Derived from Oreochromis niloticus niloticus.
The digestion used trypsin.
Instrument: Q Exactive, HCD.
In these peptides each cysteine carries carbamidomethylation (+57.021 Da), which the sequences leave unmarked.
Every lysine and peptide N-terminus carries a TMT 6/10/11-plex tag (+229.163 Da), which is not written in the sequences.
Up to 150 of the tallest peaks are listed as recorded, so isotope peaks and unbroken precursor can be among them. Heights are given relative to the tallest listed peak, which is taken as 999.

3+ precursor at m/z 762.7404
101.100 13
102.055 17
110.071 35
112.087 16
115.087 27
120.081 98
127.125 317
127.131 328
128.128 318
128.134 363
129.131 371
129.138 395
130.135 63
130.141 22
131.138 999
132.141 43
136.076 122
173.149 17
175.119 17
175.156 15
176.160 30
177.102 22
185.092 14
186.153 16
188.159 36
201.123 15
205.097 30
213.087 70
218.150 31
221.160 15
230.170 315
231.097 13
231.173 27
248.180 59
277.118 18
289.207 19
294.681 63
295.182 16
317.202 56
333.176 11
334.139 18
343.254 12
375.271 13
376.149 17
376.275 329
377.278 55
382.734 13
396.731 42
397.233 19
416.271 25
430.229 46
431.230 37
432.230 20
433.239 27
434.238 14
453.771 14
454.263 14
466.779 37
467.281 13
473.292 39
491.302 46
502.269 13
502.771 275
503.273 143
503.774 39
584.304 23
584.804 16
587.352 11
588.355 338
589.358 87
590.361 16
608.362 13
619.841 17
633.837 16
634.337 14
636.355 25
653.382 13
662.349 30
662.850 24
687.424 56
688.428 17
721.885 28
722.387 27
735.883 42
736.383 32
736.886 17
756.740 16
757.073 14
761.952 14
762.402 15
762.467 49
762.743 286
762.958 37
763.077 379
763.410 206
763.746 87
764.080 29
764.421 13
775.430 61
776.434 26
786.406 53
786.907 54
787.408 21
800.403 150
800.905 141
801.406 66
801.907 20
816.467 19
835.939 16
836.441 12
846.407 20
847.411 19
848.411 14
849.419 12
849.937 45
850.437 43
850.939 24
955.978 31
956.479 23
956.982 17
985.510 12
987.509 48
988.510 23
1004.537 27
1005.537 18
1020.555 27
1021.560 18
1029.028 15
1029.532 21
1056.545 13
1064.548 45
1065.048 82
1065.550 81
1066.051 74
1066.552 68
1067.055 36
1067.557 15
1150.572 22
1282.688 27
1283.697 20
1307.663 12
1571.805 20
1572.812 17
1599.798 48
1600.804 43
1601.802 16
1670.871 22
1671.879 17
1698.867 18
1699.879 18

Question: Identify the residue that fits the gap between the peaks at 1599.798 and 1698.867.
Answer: For a gap of 99.069, the match is valine (V), with residue mass 99.068.

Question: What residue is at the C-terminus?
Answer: Lysine, written K.

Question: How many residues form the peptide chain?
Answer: It has 16 residues.

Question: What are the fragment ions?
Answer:
y(1)	376.275
y(2)	491.302
y(3)	588.355
y(3)++	294.681
y(4)	687.424
y(5)	816.467
y(7)	1020.555
y(9)	1282.688
y(15)++	985.510
b(1)	317.202
b(2)	416.271
b(3)	473.292
b(4)	636.355
b(5)++	396.731
b(7)	1004.537
b(7)++	502.771
b(8)++	584.304
b(9)++	633.837
b(10)++	662.349
b(11)++	735.883
b(12)	1599.798
b(12)++	800.403
b(13)	1698.867
b(13)++	849.937
b(15)++	955.978
y(7)-NH3++	502.269
b(5)-NH3	775.430
b(7)-NH3	987.509
b(8)-NH3	1150.572
a(1)	289.207
a(4)	608.362
a(12)	1571.805
a(13)	1670.871
parent-H2O+++	756.740
parent+++	762.743
int(GF-CO)	177.102
int(PD-CO)	185.092
int(GF)	205.097
int(PD)	213.087
int(FE)	277.118
int(GFE)	334.139
int(PDY)	376.149
imm(E)	102.055
imm(R-NH3)	112.087
imm(F)	120.081
imm(Y)	136.076
cleaved tag	230.170
reporter ion	127.125
reporter ion	127.131
reporter ion	128.128
reporter ion	128.134
reporter ion	129.131
reporter ion	129.138
reporter ion	130.135
reporter ion	130.141
reporter ion	131.138
reporter ion iso1	132.141
cleaved tag iso1	231.173
y(3)++ iso1	295.182
y(1) iso1	377.278
b(5)++ iso1	397.233
b(7)++ iso1	503.273
b(7)++ iso2	503.774
b(8)++ iso1	584.804
y(3) iso1	589.358
y(3) iso2	590.361
b(9)++ iso1	634.337
b(10)++ iso1	662.850
y(4) iso1	688.428
b(11)++ iso1	736.383
b(11)++ iso2	736.886
parent-H2O+++ iso1	757.073
parent+++ iso1	763.077
parent+++ iso2	763.410
parent+++ iso3	763.746
b(5)-NH3 iso1	776.434
b(12)++ iso1	800.905
b(12)++ iso2	801.406
b(12)++ iso3	801.907
b(13)++ iso1	850.437
b(13)++ iso2	850.939
b(15)++ iso1	956.479
b(15)++ iso2	956.982
b(7)-NH3 iso1	988.510
b(7) iso1	1005.537
y(7) iso1	1021.560
y(9) iso1	1283.697
a(12) iso1	1572.812
b(12) iso1	1600.804
b(12) iso2	1601.802
a(13) iso1	1671.879
b(13) iso1	1699.879

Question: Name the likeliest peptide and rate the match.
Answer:
1. SVGYRPDYVGFEVPDK (99%)

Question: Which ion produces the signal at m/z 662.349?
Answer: m/z: 662.349 | Ion: b(10)++ | Description: the first 10 residues (SVGYRPDYVG), charge 2+

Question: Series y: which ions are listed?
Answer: y1, y2, y3, y4, y5, y7, y9 and y15.

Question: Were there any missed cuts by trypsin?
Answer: No missed sites.

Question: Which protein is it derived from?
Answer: Hypoxanthine phosphoribosyltransferase (HPRT1, A0A669C6A3), residues 171 to 186.